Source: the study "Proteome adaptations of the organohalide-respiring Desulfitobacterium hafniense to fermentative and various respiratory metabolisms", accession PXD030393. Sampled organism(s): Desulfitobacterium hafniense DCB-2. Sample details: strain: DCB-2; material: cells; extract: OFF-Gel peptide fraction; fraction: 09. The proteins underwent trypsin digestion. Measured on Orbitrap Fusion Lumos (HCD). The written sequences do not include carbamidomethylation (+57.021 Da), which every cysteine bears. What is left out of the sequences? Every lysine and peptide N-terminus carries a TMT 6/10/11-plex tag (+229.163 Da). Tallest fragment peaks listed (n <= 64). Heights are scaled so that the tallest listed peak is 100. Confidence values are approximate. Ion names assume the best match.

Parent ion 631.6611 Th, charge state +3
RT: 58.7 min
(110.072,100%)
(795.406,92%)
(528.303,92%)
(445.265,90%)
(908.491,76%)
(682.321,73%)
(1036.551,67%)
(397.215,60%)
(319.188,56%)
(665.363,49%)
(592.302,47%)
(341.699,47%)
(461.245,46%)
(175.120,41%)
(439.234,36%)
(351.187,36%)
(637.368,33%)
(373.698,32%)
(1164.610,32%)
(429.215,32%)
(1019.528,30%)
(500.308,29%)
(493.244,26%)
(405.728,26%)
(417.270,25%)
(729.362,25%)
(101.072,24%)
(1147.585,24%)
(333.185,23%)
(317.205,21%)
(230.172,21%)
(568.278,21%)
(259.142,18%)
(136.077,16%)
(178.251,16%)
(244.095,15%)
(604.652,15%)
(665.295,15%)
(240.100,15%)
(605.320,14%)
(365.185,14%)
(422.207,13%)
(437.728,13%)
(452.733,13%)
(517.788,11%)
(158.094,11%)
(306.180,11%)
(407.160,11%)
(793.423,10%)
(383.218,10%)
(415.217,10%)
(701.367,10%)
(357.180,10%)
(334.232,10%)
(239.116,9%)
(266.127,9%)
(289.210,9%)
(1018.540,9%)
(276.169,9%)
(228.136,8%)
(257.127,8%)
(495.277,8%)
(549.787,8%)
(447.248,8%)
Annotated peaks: y_1+ 175.120, y_2+ 276.169, y_3+ 439.234, y_4+ 568.278, y_5+ 682.321, y_6+ 795.406, y_7+ 908.491, y_8+ 1036.551, y_9+ 1164.610, b_1+ 317.205, b_2+ 445.265, b_3+ 592.302, b_4+ 729.362, b_4++ 365.185, b_5++ 429.215, b_6++ 493.244, b_7++ 549.787, y_1-NH3+ 158.094, y_2-NH3+ 259.142, y_3-NH3+ 422.207, y_5-NH3+ 665.295, y_8-H2O+ 1018.540, y_8-NH3+ 1019.528, y_9-NH3+ 1147.585, b_3-CH4SO+ 528.303, b_4-CH4SO+ 665.363, b_5-CH4SO+ 793.423, a_1+ 289.210, a_2+ 417.270, a_4+ 701.367, internal-IN 228.136, internal-NE 244.095, internal-QQ 257.127, internal-HQ 266.127, internal-INE 357.180, internal-NEY 407.160, imm(Q) 101.072, imm(H) 110.072, imm(Y) 136.077, cleaved tag 230.172
Proposed sequence: SQM[Oxidation]HQQLINEYTR
Conf.: 99%
Modified residues: oxidation on M3 | Formula: C77[13C]4H130N23[15N]O26S | Calculated mass: 1891.9413 Da | Explained intensity: 69% | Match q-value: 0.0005 | From protein: Uncharacterized protein (Dhaf_0865, B8FX42) | Location: 2-14 | Protein's organism: Desulfitobacterium hafniense